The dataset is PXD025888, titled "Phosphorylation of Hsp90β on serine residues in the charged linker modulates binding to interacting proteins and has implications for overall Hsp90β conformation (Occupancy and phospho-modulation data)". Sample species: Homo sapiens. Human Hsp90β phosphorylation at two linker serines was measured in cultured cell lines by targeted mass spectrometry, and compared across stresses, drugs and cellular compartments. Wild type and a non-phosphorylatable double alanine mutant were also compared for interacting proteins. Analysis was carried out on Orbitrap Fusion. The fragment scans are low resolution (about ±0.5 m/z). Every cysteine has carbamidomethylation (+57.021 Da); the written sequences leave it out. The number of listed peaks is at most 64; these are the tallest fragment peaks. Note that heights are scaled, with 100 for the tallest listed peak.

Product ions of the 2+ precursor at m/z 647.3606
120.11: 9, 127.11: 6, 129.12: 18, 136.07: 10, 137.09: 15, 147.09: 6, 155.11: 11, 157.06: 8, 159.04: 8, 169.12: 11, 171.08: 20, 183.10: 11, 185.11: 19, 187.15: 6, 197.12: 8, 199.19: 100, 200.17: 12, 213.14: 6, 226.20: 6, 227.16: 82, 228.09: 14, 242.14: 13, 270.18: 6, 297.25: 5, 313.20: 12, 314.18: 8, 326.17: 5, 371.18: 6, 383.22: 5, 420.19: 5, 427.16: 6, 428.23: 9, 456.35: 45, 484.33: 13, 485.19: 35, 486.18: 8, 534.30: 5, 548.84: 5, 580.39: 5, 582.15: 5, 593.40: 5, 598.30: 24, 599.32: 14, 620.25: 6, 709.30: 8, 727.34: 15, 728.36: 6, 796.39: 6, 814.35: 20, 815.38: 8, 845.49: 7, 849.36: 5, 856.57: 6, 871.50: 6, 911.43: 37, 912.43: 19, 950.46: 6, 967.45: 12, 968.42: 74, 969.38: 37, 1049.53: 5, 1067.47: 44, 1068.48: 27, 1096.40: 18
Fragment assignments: 155.11 (y1), 242.14 (y2), 313.20 (y3), 428.23 (y4), 485.19 (y5), 598.30 (y6), 727.34 (y7), 814.35 (y8), 911.43 (y9), 456.35 (y9++), 968.42 (y10), 1067.47 (y11), 534.30 (y11++), 227.16 (b2), 326.17 (b3), 383.22 (b4), 137.09 (y1-H2O), 580.39 (y6-H2O), 709.30 (y7-H2O), 796.39 (y8-H2O), 950.46 (y10-H2O), 1049.53 (y11-H2O), 199.19 (a2), 486.18 (y5 isotope), 728.36 (y7 isotope), 815.38 (y8 isotope), 912.43 (y9 isotope), 969.38 (y10 isotope), 1068.48 (y11 isotope)
Peptide matches:
1. ILVGPSEIGDASK[Label:13C(6)15N(2)] (very high, 99%)
Formula: C50[13C]6H96N12[15N]2O20
Monoisotopic mass: 1292.7067 Da
Mass error: -0.1 ppm
Explained intensity: 69%
Cleavages seen: 11 of 12
Taxon: Homo sapiens
Order not shown by the fragments: none